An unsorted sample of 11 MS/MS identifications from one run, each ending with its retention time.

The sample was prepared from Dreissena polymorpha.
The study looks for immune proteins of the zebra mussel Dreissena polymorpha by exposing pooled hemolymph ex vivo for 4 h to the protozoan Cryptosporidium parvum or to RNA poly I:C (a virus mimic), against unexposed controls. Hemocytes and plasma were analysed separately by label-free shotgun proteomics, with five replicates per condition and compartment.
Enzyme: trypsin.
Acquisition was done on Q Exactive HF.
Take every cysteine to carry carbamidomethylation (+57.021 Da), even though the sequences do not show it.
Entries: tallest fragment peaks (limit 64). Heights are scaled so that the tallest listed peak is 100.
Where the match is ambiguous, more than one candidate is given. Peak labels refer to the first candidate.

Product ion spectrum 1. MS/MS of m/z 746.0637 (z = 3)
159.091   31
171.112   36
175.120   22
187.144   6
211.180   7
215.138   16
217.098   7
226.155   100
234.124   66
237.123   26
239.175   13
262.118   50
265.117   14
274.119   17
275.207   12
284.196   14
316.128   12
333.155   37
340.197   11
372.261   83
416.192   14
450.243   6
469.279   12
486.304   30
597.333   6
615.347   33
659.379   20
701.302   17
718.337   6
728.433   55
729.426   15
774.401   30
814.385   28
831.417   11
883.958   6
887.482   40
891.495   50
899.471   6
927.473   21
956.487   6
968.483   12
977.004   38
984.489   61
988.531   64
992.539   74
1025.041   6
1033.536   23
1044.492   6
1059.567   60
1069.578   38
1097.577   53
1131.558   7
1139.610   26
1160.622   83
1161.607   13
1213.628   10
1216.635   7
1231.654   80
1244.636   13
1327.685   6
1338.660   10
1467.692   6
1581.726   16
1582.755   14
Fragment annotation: [(159.09, "imm W"), (171.11, "b2+"), (275.21, "y2+"), (284.20, "b3+"), (340.20, "NPK internal"), (372.26, "y3+"), (469.28, "y4-NH3+"), (486.30, "y4+"), (597.33, "y5-H2O+"), (615.35, "y5+"), (728.43, "y6+"), (883.96, "y14++"), (891.50, "y7+"), (968.48, "y15-NH3++"), (977.00, "y15++"), (984.49, "b8+"), (992.54, "y8+"), (1025.04, "y16-NH3++"), (1033.54, "y16++"), (1069.58, "a9+"), (1097.58, "b9+"), (1139.61, "y9+"), (1244.64, "b10+"), (1327.69, "b11-H2O+")]
Possible peptides:
1. GIIWDRENLFTYLENPKK 99%
Probable second peptide in the scan: NFATATIDEELLR (2+), giving y1+ 175.12, b2+ 262.12, b3+ 333.16, y6+ 774.40, y7+ 887.48, y8+ 988.53, y9+ 1059.57, y10+ 1160.62, y11+ 1231.65
RT: 76.2 min

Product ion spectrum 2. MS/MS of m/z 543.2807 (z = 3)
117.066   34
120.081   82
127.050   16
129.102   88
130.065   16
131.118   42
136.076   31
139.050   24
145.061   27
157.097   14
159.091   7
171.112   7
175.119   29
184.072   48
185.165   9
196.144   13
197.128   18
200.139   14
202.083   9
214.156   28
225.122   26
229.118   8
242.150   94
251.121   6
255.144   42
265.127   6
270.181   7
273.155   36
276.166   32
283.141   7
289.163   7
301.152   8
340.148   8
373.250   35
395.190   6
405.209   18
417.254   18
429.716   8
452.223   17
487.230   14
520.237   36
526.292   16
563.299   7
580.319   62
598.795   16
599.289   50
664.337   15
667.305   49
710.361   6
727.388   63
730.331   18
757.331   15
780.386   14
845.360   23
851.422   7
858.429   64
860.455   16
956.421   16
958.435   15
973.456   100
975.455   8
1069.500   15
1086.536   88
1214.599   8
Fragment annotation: [(120.08, "imm F"), (129.10, "a2+"), (136.08, "imm Y"), (157.10, "b2+"), (175.12, "y1+"), (276.17, "y2+"), (405.21, "y3+"), (520.24, "y4+"), (598.80, "y10-H2O++"), (599.29, "y10-NH3++"), (667.31, "y5+"), (780.39, "y6+"), (851.42, "y7+"), (1214.60, "y10+")]
Possible peptides:
1. VGKEYISALFDETR 99%
RT: 66.3 min

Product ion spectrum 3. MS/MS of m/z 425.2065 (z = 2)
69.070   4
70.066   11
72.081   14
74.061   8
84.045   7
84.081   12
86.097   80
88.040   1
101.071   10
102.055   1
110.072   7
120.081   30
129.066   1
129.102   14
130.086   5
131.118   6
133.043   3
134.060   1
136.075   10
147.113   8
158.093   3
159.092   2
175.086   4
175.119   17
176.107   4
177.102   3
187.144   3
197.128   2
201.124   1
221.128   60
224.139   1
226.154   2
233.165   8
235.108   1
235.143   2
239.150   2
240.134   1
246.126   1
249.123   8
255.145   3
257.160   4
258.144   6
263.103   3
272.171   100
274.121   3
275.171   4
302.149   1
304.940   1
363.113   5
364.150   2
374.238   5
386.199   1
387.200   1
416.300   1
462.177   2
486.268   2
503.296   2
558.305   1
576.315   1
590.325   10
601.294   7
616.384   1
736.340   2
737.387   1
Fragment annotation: [(70.07, "imm P"), (72.08, "imm V"), (74.06, "a1+"), (88.04, "imm D"), (120.08, "imm F"), (158.09, "y1-NH3+"), (175.12, "y1+"), (221.13, "a2+"), (235.11, "FD-CO internal"), (249.12, "b2+"), (255.15, "y2-NH3+"), (263.10, "FD internal"), (272.17, "y2+"), (364.15, "b3+"), (387.20, "y3+"), (486.27, "y4+"), (601.29, "y5+")]
Possible peptides:
1. TFDVDPR 90%
RT: 39.1 min

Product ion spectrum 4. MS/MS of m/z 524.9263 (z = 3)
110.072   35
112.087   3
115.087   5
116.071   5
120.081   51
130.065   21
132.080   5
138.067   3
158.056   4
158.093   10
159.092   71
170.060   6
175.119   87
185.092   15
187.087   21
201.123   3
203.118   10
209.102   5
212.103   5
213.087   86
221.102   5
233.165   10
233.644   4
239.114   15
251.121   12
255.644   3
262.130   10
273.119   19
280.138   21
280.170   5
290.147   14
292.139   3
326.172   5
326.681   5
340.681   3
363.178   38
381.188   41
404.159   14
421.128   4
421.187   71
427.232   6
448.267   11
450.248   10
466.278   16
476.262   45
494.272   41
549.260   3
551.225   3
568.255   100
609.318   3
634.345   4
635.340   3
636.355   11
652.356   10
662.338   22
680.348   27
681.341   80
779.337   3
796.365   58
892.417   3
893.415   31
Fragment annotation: [(110.07, "imm H"), (112.09, "imm R-NH3"), (115.09, "a2+"), (120.08, "imm F"), (158.09, "y1-NH3+"), (159.09, "imm W"), (175.12, "y1+"), (185.09, "PD-CO internal"), (209.10, "AH internal"), (213.09, "PD internal"), (221.10, "HT-H2O internal"), (239.11, "HT internal"), (262.13, "b3-H2O+"), (273.12, "y2-NH3+"), (280.14, "b3+"), (290.15, "y2+"), (326.17, "PDL internal"), (340.68, "b6++"), (363.18, "b4-H2O+"), (381.19, "b4+"), (404.16, "y3-NH3+"), (421.19, "y3+"), (466.28, "a5+"), (476.26, "b5-H2O+"), (494.27, "b5+"), (551.23, "y4-NH3+"), (568.26, "y4+"), (652.36, "a6+"), (662.34, "b6-H2O+"), (680.35, "b6+"), (681.34, "y5+"), (779.34, "y6-NH3+"), (796.37, "y6+"), (892.42, "b8+"), (893.42, "y7+")]
Possible peptides:
1. AAHTLWPDLFMDR 99%
RT: 77.3 min

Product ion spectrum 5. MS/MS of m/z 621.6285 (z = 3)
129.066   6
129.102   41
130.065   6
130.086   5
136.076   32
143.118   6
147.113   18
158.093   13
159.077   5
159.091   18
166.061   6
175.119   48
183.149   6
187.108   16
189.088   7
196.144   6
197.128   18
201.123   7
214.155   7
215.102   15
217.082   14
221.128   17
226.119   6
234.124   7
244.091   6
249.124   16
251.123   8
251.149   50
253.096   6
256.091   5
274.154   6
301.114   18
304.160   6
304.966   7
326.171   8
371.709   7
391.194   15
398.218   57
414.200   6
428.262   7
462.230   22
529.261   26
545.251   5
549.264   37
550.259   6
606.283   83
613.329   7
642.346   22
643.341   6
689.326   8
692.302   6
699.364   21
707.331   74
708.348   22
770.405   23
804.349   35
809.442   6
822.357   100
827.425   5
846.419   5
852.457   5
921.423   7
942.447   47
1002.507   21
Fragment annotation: [(129.07, "GA internal"), (158.09, "y1-NH3+"), (159.08, "TG internal"), (175.12, "y1+"), (187.11, "DV-CO internal"), (189.09, "DT-CO internal"), (215.10, "DV internal"), (217.08, "DT internal"), (244.09, "AGD internal"), (251.15, "b2+"), (301.11, "GAGD internal"), (304.16, "y2+"), (391.19, "y3+"), (398.22, "b3+"), (462.23, "y4+"), (529.26, "b4+"), (549.26, "y5+"), (606.28, "y6+"), (642.35, "b5+"), (689.33, "y7-H2O+"), (699.36, "b6+"), (707.33, "y7+"), (770.41, "b7+"), (804.35, "y8-H2O+"), (822.36, "y8+"), (827.43, "b8+"), (921.42, "y9+"), (942.45, "b9+")]
Possible peptides:
1. LHFMLGAGDVDTGSASER 99%
RT: 58.9 min

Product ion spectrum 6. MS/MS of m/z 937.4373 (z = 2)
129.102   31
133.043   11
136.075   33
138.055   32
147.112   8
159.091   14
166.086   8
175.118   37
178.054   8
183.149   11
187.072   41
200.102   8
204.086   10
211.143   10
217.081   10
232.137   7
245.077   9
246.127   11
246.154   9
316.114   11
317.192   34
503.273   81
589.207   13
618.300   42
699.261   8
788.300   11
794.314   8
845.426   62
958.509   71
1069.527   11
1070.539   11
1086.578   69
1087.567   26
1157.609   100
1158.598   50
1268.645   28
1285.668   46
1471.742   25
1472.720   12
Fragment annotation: [(159.09, "imm W"), (175.12, "y1+"), (187.07, "b2+"), (200.10, "QA internal"), (217.08, "ES internal"), (245.08, "DE internal"), (246.15, "y2+"), (316.11, "b3+"), (317.19, "y3+"), (503.27, "y4+"), (589.21, "b6+"), (618.30, "y5+"), (699.26, "b7-H2O+"), (788.30, "b8+"), (845.43, "y7+"), (958.51, "y8+"), (1069.53, "y9-NH3+"), (1070.54, "y9-NH3+ iso1"), (1086.58, "y9+"), (1157.61, "y10+"), (1268.65, "y11-NH3+"), (1285.67, "y11+"), (1471.74, "y13+")]
Possible peptides:
1. ADESGEQAQLNLDWAAR 99%
RT: 68.8 min

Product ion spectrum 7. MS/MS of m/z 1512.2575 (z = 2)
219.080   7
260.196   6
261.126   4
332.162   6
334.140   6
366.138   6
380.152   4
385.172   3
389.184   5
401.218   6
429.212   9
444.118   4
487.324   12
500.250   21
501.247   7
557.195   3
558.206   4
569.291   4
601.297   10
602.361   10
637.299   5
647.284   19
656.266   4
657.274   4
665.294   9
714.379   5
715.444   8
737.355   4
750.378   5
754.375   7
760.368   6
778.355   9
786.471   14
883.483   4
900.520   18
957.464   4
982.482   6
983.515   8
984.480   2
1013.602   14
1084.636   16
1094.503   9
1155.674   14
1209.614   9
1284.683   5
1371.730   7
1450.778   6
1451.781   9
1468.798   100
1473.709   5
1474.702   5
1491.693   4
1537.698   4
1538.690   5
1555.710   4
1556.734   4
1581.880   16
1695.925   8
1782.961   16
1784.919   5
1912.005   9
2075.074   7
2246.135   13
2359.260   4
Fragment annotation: [(219.08, "AM(ox) internal"), (260.20, "y2+"), (261.13, "M(ox)I internal"), (332.16, "IAM(ox) internal"), (334.14, "b3+"), (385.17, "PSEA internal"), (389.18, "GIAM(ox) internal"), (429.21, "b4-H2O+"), (487.32, "y4+"), (500.25, "b5-H2O+"), (569.29, "PSEAAL internal"), (601.30, "b6-CH4SO+"), (637.30, "a6+"), (647.28, "b6-H2O+"), (665.29, "b6+"), (714.38, "b7-CH4SO+"), (715.44, "y6+"), (760.37, "b7-H2O+"), (786.47, "y7+"), (883.48, "y8-NH3+"), (900.52, "y8+"), (1013.60, "y9+"), (1084.64, "y10+"), (1094.50, "b10-H2O+"), (1155.67, "y11+"), (1450.78, "y14-H2O+"), (1451.78, "y14-NH3+"), (1468.80, "y14+"), (1537.70, "b14-H2O+"), (1538.69, "b14-NH3+"), (1555.71, "b14+"), (1581.88, "y15+"), (1695.93, "y16+"), (1782.96, "y17+"), (1912.01, "y18+"), (2075.07, "y19+"), (2246.14, "y21+")]
Possible peptides:
1. EFGIAM(ox)IGNYESNLPSEAALNALDNILK 99%
RT: 90.7 min

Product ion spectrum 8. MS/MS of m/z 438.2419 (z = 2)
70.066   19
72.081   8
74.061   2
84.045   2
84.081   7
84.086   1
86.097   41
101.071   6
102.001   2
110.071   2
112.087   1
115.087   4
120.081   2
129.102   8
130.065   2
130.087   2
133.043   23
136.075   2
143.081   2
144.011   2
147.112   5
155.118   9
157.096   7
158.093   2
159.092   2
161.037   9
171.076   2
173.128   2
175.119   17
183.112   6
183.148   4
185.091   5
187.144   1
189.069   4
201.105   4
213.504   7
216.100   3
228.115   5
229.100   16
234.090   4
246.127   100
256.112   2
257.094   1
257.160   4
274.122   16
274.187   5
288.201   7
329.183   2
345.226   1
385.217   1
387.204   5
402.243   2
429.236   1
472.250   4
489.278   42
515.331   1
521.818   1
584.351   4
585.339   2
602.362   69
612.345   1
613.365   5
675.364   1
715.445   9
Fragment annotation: [(72.08, "imm V"), (84.05, "imm Q-NH3"), (86.10, "imm L/I"), (101.07, "imm Q"), (112.09, "imm R-NH3"), (133.04, "a1+"), (158.09, "y1-NH3+"), (175.12, "y1+"), (216.10, "SQ internal"), (246.13, "a2+"), (256.11, "b2-H2O+"), (257.16, "y2-NH3+"), (274.12, "b2+"), (274.19, "y2+"), (329.18, "LSQ internal"), (385.22, "y3-NH3+"), (387.20, "b3+"), (402.24, "y3+"), (429.24, "prec-H2O++"), (472.25, "y4-NH3+"), (489.28, "y4+"), (584.35, "y5-H2O+"), (585.34, "y5-NH3+"), (602.36, "y5+"), (715.45, "y6+")]
Possible peptides:
1. CLLSQVR 99%
RT: 40.5 min

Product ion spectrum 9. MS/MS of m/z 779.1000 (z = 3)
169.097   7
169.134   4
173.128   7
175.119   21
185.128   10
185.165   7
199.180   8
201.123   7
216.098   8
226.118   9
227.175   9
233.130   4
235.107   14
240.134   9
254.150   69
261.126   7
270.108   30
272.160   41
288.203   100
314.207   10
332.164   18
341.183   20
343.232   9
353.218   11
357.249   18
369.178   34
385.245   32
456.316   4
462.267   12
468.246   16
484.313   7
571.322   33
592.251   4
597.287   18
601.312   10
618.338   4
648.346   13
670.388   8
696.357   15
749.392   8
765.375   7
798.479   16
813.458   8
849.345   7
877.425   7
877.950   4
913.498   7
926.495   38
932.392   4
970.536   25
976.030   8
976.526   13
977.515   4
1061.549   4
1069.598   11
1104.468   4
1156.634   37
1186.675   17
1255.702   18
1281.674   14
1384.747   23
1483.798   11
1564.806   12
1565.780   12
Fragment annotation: [(169.10, "PA internal"), (173.13, "SL-CO internal"), (175.12, "y1+"), (199.18, "LL-CO internal"), (201.12, "SL internal"), (227.18, "LL internal"), (254.15, "b3-H2O+"), (270.11, "PGD internal"), (272.16, "b3+"), (288.20, "y2+"), (314.21, "SLL internal"), (357.25, "a4+"), (369.18, "VPGD internal"), (385.25, "b4+"), (456.32, "a5+"), (468.25, "PGDVV internal"), (484.31, "b5+"), (571.32, "y5+"), (597.29, "PGDVVE internal"), (670.39, "y6+"), (798.48, "y7+"), (926.50, "y18++"), (970.54, "y9+"), (976.03, "y19++"), (976.53, "y19++ iso1"), (1069.60, "y10+"), (1156.63, "y11+"), (1255.70, "y12+"), (1384.75, "y13+")]
Possible peptides:
1. ASLLVPGDVVEVSVGDKVPADIR 99%
RT: 76.9 min

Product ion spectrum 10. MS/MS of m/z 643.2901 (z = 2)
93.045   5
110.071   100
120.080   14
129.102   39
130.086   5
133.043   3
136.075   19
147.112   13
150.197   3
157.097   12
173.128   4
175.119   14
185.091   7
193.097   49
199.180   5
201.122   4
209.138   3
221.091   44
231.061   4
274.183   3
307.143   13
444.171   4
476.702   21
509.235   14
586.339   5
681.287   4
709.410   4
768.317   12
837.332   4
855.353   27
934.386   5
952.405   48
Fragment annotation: [(129.10, "y1-H2O+"), (130.09, "y1-NH3+"), (133.04, "imm C(cam)"), (136.08, "imm Y"), (147.11, "y1+"), (157.10, "PS-CO internal"), (185.09, "PS internal"), (193.10, "a2+"), (221.09, "b2+"), (307.14, "y2+"), (444.17, "PSSGD internal"), (476.70, "y9++"), (509.24, "y4+"), (681.29, "y6+"), (768.32, "y7+"), (837.33, "y8-H2O+"), (855.35, "y8+"), (934.39, "y9-H2O+"), (952.41, "y9+")]
Possible peptides:
1. GYLPSSGDTTCK 99%
RT: 34.8 min

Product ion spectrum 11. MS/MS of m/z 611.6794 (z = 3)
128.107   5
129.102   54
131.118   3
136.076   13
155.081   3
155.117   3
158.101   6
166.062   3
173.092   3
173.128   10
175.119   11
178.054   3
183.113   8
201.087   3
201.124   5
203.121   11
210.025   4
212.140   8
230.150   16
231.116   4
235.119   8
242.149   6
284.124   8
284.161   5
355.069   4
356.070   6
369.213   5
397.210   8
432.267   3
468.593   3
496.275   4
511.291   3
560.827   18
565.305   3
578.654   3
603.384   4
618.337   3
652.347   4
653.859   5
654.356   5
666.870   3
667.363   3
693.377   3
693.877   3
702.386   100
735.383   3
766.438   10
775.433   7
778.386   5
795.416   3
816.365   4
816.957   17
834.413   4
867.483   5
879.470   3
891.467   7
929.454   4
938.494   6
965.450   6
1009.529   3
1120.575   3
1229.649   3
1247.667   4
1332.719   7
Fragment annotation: [(173.13, "a2+"), (175.12, "y1+"), (183.11, "b2-H2O+"), (201.12, "b2+"), (212.14, "TK-H2O internal"), (230.15, "TK internal"), (284.12, "PAD internal"), (284.16, "b3-H2O+"), (397.21, "PADI internal"), (432.27, "y3+"), (496.28, "PADIV internal"), (511.29, "y13+++"), (560.83, "y9++"), (578.65, "y15+++"), (618.34, "y10++"), (653.86, "y11++"), (654.36, "y11++ iso1"), (693.38, "y12-H2O++"), (693.88, "y12-NH3++"), (702.39, "y12++"), (766.44, "y13++"), (778.39, "y6-NH3+"), (795.42, "y6+"), (816.96, "y14++"), (867.48, "y15++"), (891.47, "y7-NH3+")]
Possible peptides:
1. VTTKPADIVISFETRR 99%
RT: 56.7 min